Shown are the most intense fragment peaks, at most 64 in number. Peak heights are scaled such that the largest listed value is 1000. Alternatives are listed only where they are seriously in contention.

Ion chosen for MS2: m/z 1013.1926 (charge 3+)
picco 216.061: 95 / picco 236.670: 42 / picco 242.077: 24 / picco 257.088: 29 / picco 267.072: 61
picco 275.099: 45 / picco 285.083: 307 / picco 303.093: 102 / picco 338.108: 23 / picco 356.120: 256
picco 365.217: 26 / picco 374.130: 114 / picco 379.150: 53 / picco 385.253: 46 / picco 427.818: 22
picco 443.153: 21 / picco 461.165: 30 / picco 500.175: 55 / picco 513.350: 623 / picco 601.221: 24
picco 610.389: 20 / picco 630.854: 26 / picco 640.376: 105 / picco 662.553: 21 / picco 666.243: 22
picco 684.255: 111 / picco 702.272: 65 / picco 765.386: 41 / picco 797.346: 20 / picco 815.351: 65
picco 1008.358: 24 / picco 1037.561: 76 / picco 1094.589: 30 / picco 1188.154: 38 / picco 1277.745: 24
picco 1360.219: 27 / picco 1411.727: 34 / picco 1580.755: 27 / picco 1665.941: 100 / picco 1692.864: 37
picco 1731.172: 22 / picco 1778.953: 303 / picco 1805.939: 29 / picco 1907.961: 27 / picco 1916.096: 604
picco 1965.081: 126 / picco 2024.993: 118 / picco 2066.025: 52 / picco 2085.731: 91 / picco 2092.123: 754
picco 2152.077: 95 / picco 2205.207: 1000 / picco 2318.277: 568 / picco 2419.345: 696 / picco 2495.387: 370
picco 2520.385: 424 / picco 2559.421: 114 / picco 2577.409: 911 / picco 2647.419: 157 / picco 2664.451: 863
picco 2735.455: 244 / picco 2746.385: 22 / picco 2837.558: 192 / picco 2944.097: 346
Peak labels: 216.061 -> b2+, 275.099 -> a3+, 285.083 -> b3-H2O+, 303.093 -> b3+, 356.120 -> b4-H2O+, 365.217 -> y6++, 374.130 -> b4+, 385.253 -> y3+, 443.153 -> b5-H2O+, 461.165 -> b5+, 500.175 -> b6-H2O+, 513.350 -> y4+, 601.221 -> b7-H2O+, 630.854 -> y11-NH3++, 702.272 -> b8-H2O+, 815.351 -> b9-H2O+, 1037.561 -> y18-H2O++, 1094.589 -> y19-NH3++, 1277.745 -> y11+, 1778.953 -> y15+, 2092.123 -> y18+, 2205.207 -> y19+, 2318.277 -> y20+, 2419.345 -> y21+, 2520.385 -> y22+, 2559.421 -> y23-H2O+, 2577.409 -> y23+, 2647.419 -> y24-NH3+, 2664.451 -> y24+, 2735.455 -> y25+
Sequence: [Carbamyl]-DGSASGTTLLEALDC[Carbamidomethyl]ILPPTRPTDKPLR (0.80)
Observed mass: 3036.556 Da

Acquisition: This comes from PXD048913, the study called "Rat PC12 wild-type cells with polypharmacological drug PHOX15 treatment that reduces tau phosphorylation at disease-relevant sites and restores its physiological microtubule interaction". The sample was prepared from Rattus norvegicus. Digestion enzyme: trypsin. Instrument = Q Exactive.